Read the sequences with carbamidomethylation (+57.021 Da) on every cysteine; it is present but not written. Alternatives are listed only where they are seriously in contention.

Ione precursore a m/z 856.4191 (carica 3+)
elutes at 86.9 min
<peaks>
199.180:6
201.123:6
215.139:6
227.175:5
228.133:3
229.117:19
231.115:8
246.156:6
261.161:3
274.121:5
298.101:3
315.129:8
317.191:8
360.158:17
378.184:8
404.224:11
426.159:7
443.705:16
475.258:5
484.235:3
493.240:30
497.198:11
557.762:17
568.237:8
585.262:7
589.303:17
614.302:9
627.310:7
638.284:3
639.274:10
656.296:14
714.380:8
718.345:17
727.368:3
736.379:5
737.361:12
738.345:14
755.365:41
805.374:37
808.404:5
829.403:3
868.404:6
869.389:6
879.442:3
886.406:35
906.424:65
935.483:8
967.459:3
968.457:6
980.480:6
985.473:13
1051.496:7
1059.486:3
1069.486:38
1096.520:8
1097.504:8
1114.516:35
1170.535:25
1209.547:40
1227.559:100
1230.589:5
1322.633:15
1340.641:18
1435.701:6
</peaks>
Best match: QGEQAAAVMVELLGTYTSENASAAR
Certainty: 99%
Theoretical neutral mass: 2566.2333 Da
Bond coverage: 19 of 24
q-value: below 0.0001
Neutral mass: 2566.235 Da
Order taken from the database: Q1-E3, Q4-A6, A24-R25
Fragment annotation:
<peaks>
199.180:6 <int. LL-CO>
201.123:6 <int. VE-CO>
215.139:6 <?>
227.175:5 <int. LL>
228.133:3 <?>
229.117:19 <int. VE>
231.115:8 <int. VM>
246.156:6 <y2>
261.161:3 <?>
274.121:5 <?>
298.101:3 <b3-NH3>
315.129:8 <b3>
317.191:8 <y3>
360.158:17 <int. MVE>
378.184:8 <?>
404.224:11 <y4>
426.159:7 <b4-NH3>
443.705:16 <?>
475.258:5 <y5>
484.235:3 <?>
493.240:30 <?>
497.198:11 <b5-NH3>
557.762:17 <?>
568.237:8 <b6-NH3>
585.262:7 <b6>
589.303:17 <y6>
614.302:9 <?>
627.310:7 <?>
638.284:3 <b7-H2O>
639.274:10 <b7-NH3>
656.296:14 <b7>
714.380:8 <?>
718.345:17 <y7>
727.368:3 <y14++>
736.379:5 <?>
737.361:12 <b8-H2O>
738.345:14 <b8-NH3>
755.365:41 <b8>
805.374:37 <y8>
808.404:5 <?>
829.403:3 <?>
868.404:6 <?>
869.389:6 <?>
879.442:3 <?>
886.406:35 <b9>
906.424:65 <y9>
935.483:8 <?>
967.459:3 <b10-H2O>
968.457:6 <?>
980.480:6 <?>
985.473:13 <b10>
1051.496:7 <?>
1059.486:3 <?>
1069.486:38 <y10>
1096.520:8 <?>
1097.504:8 <?>
1114.516:35 <b11>
1170.535:25 <y11>
1209.547:40 <y12-H2O>
1227.559:100 <y12>
1230.589:5 <?>
1322.633:15 <y13-H2O>
1340.641:18 <y13>
1435.701:6 <y14-H2O>
</peaks>

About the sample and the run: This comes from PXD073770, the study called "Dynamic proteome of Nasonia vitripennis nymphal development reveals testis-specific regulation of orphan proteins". Sample species: Nasonia vitripennis. Proteins were digested with trypsin. Acquisition instrument: Q Exactive HF.